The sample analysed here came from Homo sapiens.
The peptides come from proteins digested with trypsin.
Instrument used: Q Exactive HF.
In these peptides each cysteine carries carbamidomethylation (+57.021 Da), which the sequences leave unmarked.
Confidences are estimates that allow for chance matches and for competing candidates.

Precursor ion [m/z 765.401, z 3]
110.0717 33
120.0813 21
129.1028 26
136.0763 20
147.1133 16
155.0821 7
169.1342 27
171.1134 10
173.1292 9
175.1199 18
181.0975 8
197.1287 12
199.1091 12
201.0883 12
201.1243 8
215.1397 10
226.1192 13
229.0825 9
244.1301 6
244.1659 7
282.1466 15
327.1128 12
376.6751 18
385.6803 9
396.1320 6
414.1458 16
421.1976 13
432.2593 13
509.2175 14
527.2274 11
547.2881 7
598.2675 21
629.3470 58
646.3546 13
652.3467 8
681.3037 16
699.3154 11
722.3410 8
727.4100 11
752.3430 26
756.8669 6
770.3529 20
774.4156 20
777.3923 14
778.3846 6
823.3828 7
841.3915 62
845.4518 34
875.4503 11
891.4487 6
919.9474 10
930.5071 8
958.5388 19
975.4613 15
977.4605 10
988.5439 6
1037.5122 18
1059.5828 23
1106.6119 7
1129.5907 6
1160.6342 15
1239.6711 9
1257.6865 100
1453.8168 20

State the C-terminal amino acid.
That is lysine (K).

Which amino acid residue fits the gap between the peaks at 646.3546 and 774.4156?
The residue mass of glutamine (Q) is 128.0586, which matches the gap of 128.0610.

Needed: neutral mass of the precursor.
The m/z less the proton mass (1.00728), all multiplied by 3, is 2293.181 Da.

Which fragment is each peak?
147.11 (y1 +K), 432.26 (y3 +RE), 547.29 (y4 +D), 646.35 (y5 +V), 774.42 (y6 +Q), 845.45 (y7 +A), 958.54 (y8 +L), 1059.58 (y9 +T), 1160.63 (y10 +T), 1257.69 (y11 +P), 629.35 (y11++), 1453.82 (y13 +PV), 727.41 (y13++), 327.11 (b2 +[Acetyl]-M[Oxidation]H), 414.15 (b3 +S), 527.23 (b4 +L), 598.27 (b5 +A), 699.32 (b6 +T), 770.35 (b7 +A), 385.68 (b7++), 841.39 (b8 +A), 421.20 (b8++), 1037.51 (b10 +PV), 129.10 (y1-H2O), 1239.67 (y11-H2O), 396.13 (b3-H2O), 509.22 (b4-H2O), 681.30 (b6-H2O), 752.34 (b7-H2O), 376.68 (b7-H2O++), 777.39 (b8-CH4SO), 823.38 (b8-H2O), 169.13 (internal-PV-CO), 171.11 (internal-PT-CO), 173.13 (internal-SL-CO), 181.10 (internal-PT-H2O), 197.13 (internal-PV), 199.11 (internal-PT), 201.12 (internal-SL), 215.14 (internal-TL), 226.12 (internal-ATA-H2O), 244.13 (internal-ATA), 110.07 (Imm-H)

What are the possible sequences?
* [Acetyl]-M[Oxidation]HSLATAAPVPTTLAQVDREK	0.99

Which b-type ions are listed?
b2, b3, b4, b5, b6, b7, b8 and b10.

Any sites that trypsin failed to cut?
1 altogether: after R19.

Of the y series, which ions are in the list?
y1, y3, y4, y5, y6, y7, y8, y9, y10, y11 and y13.

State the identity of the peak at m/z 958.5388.
m/z 958.5388, ion y8, the last 8 residues (LAQVDREK), charge 1+.